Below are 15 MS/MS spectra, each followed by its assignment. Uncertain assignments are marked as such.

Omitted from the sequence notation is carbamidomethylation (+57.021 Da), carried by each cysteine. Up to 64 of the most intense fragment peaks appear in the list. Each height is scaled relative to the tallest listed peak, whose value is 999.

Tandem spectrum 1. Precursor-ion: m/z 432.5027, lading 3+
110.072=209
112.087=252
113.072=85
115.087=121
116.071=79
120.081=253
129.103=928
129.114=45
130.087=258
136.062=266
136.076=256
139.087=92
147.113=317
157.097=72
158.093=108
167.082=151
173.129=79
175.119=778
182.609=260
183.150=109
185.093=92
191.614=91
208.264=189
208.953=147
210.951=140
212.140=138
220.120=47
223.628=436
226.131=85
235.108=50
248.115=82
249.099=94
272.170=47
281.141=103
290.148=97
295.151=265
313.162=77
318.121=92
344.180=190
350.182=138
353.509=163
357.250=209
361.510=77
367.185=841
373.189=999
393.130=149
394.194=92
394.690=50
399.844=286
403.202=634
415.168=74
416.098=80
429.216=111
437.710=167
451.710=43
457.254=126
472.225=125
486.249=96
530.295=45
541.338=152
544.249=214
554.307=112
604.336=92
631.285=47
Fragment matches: 175.119 (y1), 290.148 (y2), 223.628 (y3^2+), 281.141 (y4^2+), 403.202 (y6^2+), 158.093 (y1-NH3), 544.249 (y4-NH3), 394.194 (y6-H2O^2+), 394.690 (y6-NH3^2+), 437.710 (y7-H3PO4^2+), 226.131 (b2-H3PO4), 393.130 (b3-H3PO4), 399.844 (precursor-H3PO4^3+), 631.285 (PFDRD internal), 112.087 (imm. R-NH3), 120.081 (imm. F), 129.114 (imm. R)
Rank 1: S[Phospho]RS[Phospho]PFDRDR
Probability correct: 0.99
Modifications: phosphorylation on S1 and phosphorylation on S3
Calculated monoisotopic mass: 1294.4857 Da
Mass error: +0.5 ppm
Residues the ladder does not order: S1-S3, P4-F5

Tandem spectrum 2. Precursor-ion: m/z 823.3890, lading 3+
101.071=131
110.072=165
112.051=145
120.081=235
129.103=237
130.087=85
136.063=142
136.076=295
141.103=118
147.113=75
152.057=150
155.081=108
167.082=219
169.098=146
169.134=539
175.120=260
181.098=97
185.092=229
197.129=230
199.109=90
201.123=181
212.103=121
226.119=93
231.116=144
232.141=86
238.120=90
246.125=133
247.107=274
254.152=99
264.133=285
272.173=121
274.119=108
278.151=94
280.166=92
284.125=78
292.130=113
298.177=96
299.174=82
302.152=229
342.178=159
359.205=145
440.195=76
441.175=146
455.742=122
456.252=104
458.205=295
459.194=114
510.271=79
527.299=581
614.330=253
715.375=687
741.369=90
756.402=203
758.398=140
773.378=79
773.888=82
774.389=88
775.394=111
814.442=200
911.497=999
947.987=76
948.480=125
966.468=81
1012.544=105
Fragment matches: no assignments
Rank 1: no peptide assigned

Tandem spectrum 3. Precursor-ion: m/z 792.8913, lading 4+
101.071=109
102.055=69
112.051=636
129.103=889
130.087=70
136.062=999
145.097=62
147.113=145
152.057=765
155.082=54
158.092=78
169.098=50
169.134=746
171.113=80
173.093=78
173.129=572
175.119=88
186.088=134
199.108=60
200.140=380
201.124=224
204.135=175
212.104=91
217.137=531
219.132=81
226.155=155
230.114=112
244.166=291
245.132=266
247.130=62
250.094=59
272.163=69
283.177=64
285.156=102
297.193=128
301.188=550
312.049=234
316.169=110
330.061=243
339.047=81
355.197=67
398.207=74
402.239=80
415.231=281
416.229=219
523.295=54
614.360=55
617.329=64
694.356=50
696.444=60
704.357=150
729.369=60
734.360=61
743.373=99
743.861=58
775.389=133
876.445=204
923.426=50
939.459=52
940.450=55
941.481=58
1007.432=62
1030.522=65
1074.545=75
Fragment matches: no assignments
Rank 1: not identified

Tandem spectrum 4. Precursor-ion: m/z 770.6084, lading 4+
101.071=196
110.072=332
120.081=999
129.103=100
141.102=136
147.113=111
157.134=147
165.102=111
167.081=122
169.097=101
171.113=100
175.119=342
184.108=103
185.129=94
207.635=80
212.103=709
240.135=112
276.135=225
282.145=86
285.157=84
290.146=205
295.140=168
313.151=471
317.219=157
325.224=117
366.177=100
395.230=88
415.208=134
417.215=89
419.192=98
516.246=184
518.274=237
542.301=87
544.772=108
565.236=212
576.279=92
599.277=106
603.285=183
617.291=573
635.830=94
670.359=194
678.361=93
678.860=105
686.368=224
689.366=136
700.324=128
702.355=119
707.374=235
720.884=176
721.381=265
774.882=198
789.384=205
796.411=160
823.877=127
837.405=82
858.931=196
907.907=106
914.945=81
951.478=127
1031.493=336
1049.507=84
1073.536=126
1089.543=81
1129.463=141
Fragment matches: no assignments
Rank 1: no peptide assigned

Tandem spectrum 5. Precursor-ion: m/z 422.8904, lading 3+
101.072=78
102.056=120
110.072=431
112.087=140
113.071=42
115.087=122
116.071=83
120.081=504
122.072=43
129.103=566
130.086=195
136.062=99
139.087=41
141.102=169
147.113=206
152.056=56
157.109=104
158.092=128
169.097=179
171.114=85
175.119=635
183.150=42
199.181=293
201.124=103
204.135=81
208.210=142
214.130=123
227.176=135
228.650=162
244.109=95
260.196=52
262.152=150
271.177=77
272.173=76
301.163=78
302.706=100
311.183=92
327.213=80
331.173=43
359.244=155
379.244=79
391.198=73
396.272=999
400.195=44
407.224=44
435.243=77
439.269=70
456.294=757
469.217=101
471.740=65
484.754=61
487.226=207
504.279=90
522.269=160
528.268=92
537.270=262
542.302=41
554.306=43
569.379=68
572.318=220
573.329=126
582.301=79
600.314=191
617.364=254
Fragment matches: 175.119 (y1), 359.244 (y3), 456.294 (y4), 228.650 (y4^2+), 569.379 (y5), 331.173 (b3), 157.109 (y1-H2O), 158.092 (y1-NH3), 271.177 (y2-NH3), 439.269 (y4-NH3), 400.195 (b4-H3PO4), 487.226 (b5-H3PO4), 600.314 (b6-H3PO4), 112.087 (imm. R-NH3)
Rank 1: RSSS[Phospho]SLLPALR
Probability correct: 0.45
Next best: RSSSS[Phospho]LLPALR, 0.45; RS[Phospho]SSSLLPALR, 0.05
Positional isomers that this scan does not fully resolve.

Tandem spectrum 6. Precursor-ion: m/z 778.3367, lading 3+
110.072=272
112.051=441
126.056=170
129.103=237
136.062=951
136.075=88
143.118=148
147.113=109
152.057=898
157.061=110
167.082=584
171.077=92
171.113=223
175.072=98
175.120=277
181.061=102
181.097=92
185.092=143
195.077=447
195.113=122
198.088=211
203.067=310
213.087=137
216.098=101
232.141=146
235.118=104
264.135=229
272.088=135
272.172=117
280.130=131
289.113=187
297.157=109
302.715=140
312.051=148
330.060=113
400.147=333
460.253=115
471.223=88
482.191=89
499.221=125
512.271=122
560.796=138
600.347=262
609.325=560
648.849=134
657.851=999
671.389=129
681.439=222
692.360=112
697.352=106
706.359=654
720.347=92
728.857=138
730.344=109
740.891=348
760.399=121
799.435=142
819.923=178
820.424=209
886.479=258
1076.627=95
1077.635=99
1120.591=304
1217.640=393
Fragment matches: 175.120 (y1), 600.347 (y6), 671.389 (y7), 886.479 (y9), 512.271 (y10^2+), 1120.591 (y11), 560.796 (y11^2+), 1217.640 (y12), 609.325 (y12^2+), 657.851 (y13^2+), 203.067 (b2), 648.849 (y13-H2O^2+), 692.360 (y14-H3PO4^2+), 740.891 (y15-H3PO4^2+), 819.923 (y17-H3PO4^2+), 272.088 (b3-H3PO4), 400.147 (b4-H3PO4), 499.221 (b5-H3PO4), 175.072 (a2), 297.157 (QAP internal), 110.072 (imm. H), 820.424 (y17-H3PO4^2+ M+1)
Rank 1: SDS[Phospho]QVSAPS[Phospho]PPPHSQAPGGLTR
Probability correct: 0.80
Next best: S[Phospho]DSQVSAPS[Phospho]PPPHSQAPGGLTR, 0.15
Positional isomers that this scan does not fully resolve.

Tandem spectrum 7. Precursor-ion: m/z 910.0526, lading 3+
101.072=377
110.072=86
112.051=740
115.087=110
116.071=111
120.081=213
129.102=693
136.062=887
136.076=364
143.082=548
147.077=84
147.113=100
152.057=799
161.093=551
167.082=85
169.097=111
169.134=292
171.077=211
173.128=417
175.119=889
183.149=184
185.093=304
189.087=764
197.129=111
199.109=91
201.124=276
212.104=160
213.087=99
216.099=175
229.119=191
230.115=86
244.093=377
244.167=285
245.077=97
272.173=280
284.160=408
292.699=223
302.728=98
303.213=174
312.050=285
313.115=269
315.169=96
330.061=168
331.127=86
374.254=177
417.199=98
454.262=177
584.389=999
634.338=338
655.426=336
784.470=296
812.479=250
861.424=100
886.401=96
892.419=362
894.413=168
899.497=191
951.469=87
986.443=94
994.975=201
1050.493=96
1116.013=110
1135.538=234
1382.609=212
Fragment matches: no assignments
Rank 1: none found

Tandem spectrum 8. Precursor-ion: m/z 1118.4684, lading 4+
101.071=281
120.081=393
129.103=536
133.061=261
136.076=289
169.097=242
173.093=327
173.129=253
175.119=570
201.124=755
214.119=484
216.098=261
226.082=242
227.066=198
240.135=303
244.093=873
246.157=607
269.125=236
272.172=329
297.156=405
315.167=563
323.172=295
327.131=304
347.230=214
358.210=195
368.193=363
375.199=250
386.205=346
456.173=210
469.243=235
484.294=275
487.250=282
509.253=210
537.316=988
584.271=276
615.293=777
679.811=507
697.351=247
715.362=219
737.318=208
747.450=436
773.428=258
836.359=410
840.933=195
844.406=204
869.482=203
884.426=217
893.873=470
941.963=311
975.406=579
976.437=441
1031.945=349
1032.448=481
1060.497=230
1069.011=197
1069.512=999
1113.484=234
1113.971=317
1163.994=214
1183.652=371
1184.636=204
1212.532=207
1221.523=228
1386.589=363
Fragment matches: no assignments
Rank 1: unknown

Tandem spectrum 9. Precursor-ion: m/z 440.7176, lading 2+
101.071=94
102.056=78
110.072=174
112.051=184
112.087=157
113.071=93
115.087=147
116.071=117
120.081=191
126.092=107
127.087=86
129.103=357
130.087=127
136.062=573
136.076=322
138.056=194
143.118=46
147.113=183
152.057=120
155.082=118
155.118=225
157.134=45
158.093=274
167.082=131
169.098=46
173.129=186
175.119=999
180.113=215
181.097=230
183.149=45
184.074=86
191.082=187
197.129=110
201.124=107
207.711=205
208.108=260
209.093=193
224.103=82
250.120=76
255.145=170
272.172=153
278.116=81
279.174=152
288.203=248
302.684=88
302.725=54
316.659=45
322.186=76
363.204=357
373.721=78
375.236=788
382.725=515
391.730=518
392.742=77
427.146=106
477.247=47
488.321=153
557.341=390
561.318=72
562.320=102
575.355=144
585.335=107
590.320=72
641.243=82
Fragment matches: 175.119 (y1), 288.203 (y2), 375.236 (y3), 488.321 (y4), 158.093 (y1-NH3), 557.341 (y5-H3PO4), 279.174 (y5-H3PO4^2+), 208.108 (b2-H2O), 209.093 (b2-NH3), 101.071 (a1), 391.730 (precursor-H3PO4^2+), 112.087 (imm. R-NH3)
Rank 1: QPS[Phospho]LSLR
Probability correct: 0.99
Modifications: phosphorylation on S3
Calculated monoisotopic mass: 879.4215 Da
Mass error: -1.0 ppm
Residues the ladder does not order: Q1-S3

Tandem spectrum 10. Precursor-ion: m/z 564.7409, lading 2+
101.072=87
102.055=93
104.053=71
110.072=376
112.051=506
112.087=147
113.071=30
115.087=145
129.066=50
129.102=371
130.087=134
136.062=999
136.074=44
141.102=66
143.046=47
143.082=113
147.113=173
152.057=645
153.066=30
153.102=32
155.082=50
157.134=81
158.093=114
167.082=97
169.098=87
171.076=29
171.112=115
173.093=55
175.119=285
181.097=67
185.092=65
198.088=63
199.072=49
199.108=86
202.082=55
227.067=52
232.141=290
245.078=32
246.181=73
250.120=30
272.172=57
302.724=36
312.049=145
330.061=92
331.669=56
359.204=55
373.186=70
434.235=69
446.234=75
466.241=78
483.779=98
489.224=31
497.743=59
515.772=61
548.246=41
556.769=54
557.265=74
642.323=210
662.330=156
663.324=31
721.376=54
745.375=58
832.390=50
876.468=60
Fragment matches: 175.119 (y1), 434.235 (y4), 662.330 (y6), 331.669 (y6^2+), 199.108 (b2), 158.093 (y1-NH3), 548.246 (y5-NH3), 745.375 (y7-H3PO4), 373.186 (y7-H3PO4^2+), 181.097 (b2-H2O), 171.112 (a2), 104.053 (imm. M), 112.087 (imm. R-NH3), 663.324 (y6 M+1)
Rank 1: TPST[Phospho]PMTASR
Probability correct: 0.85
Next best: TPS[Phospho]TPMTASR, 0.10
Positional isomers that this scan does not fully resolve.
Modifications: phosphorylation on T4
Calculated monoisotopic mass: 1127.4682 Da
Mass error: -0.9 ppm
Residues the ladder does not order: T1-P2, S3-T4, P5-M6, T7-S9

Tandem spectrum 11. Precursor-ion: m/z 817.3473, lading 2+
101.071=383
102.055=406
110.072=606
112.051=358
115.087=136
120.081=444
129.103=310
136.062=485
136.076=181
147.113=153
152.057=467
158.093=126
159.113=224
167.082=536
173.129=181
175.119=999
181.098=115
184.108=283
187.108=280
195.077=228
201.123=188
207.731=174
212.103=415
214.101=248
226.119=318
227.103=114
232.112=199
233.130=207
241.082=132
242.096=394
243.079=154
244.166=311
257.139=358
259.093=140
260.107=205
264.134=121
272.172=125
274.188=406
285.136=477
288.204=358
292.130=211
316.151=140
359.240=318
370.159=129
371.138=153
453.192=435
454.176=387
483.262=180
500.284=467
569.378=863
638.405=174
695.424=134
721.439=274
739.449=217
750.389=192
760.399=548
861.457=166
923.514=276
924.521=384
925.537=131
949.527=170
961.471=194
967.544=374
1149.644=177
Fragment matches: 175.119 (y1), 288.204 (y2), 359.240 (y3), 569.378 (y5), 260.107 (b2), 158.093 (y1-NH3), 638.405 (y6-H3PO4), 739.449 (y7-H3PO4), 967.544 (y9-H3PO4), 242.096 (b2-H2O), 243.079 (b2-NH3), 370.159 (b3-H2O), 371.138 (b3-NH3), 101.071 (a1), 232.112 (a2)
Rank 1: QMQT[Phospho]PMTS[Phospho]PLAIR
Probability correct: 0.95
Modifications: phosphorylation on T4 and phosphorylation on S8
Calculated monoisotopic mass: 1632.6806 Da
Mass error: -0.3 ppm
Residues the ladder does not order: Q1-M2, Q3-S8, P9-L10

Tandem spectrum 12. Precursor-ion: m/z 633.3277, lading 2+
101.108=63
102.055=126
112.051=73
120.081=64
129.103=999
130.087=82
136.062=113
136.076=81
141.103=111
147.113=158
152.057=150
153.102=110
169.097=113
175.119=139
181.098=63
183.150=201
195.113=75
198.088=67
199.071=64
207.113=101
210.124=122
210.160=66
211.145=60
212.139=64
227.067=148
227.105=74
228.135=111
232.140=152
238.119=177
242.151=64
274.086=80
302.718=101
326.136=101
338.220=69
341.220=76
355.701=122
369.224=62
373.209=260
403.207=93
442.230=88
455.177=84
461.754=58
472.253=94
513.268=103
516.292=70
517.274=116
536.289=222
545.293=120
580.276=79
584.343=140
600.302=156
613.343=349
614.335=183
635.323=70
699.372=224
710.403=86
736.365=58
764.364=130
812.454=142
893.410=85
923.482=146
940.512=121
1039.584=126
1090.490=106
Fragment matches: 147.113 (y1), 373.209 (y3), 129.103 (y1-H2O), 130.087 (y1-NH3), 442.230 (y4-H3PO4), 513.268 (y5-H3PO4), 600.302 (y6-H3PO4), 699.372 (y7-H3PO4), 812.454 (y8-H3PO4), 893.410 (y8-NH3), 940.512 (y9-H3PO4), 1039.584 (y10-H3PO4), 210.160 (b2-H2O), 211.145 (b2-NH3), 338.220 (b3-H2O), 101.108 (a1), 584.343 (precursor-H3PO4^2+), 341.220 (VQI internal), 102.055 (imm. E)
Rank 1: KVQIVSAS[Phospho]PEK
Probability correct: 0.98
Modifications: phosphorylation on S8
Calculated monoisotopic mass: 1264.6428 Da
Mass error: -1.6 ppm
Residues the ladder does not order: K1-S8, P9-E10

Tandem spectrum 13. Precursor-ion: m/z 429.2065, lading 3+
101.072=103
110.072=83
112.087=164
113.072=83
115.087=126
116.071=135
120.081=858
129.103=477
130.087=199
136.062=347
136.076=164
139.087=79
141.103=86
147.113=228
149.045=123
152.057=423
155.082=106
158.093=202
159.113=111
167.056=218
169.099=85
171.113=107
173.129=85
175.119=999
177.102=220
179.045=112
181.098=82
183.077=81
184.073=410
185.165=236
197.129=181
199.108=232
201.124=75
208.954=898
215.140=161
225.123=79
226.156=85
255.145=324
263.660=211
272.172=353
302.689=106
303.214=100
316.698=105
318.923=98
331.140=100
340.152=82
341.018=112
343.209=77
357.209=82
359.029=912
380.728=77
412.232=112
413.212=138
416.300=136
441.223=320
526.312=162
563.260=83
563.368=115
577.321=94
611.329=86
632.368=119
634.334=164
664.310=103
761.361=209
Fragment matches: 175.119 (y1), 272.172 (y2), 343.209 (y3), 634.334 (y6), 158.093 (y1-NH3), 255.145 (y2-NH3), 412.232 (y4-H2O), 413.212 (y4-NH3), 441.223 (b5-H3PO4), 611.329 (b7-H3PO4), 112.087 (imm. R-NH3), 120.081 (imm. F)
Rank 1: RS[Phospho]GTGIGFSAPR
Probability correct: 0.50
Next best: RSGT[Phospho]GIGFSAPR, 0.50
Positional isomers that this scan does not fully resolve.

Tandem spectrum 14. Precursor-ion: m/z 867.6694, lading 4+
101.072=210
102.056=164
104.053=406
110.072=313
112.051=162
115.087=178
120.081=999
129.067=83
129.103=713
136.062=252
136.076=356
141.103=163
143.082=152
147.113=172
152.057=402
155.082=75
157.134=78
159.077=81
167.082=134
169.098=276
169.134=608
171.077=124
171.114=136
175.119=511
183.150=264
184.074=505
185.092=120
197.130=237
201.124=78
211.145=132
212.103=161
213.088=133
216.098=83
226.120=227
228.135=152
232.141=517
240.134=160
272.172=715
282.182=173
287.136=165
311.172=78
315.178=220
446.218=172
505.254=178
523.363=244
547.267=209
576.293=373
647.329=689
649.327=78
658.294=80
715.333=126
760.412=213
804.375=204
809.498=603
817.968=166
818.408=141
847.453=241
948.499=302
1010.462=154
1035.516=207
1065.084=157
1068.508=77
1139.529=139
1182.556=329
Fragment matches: no assignments
Rank 1: no peptide assigned

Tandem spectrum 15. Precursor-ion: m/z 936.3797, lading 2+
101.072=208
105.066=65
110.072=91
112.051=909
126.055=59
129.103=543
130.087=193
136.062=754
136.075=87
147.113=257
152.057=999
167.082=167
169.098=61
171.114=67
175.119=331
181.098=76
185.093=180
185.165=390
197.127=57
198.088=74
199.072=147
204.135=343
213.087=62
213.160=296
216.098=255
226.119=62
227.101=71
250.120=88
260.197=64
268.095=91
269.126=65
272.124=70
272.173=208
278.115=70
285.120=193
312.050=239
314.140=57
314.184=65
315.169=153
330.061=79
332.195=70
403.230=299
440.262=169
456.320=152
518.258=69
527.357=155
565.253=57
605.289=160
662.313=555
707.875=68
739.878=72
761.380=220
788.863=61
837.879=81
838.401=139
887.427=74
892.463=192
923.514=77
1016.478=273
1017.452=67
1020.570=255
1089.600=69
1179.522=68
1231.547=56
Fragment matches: 147.113 (y1), 204.135 (y2), 332.195 (y3), 403.230 (y4), 518.258 (y5), 605.289 (y6), 662.313 (y7), 761.380 (y8), 213.160 (b2), 129.103 (y1-H2O), 130.087 (y1-NH3), 314.184 (y3-H2O), 315.169 (y3-NH3), 1179.522 (y12-H3PO4), 185.165 (a2), 101.072 (imm. Q), 136.075 (imm. Y)
Rank 1: VLSQS[Phospho]YGS[Phospho]EVGSDAQGK
Probability correct: 0.65
Next best: VLS[Phospho]QSYGS[Phospho]EVGSDAQGK, 0.25; VLS[Phospho]QS[Phospho]YGSEVGSDAQGK, 0.10
Positional isomers that this scan does not fully resolve.

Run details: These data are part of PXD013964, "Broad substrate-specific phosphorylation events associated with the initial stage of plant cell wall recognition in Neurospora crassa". Species of origin: Neurospora crassa. Spectra were acquired on Q Exactive.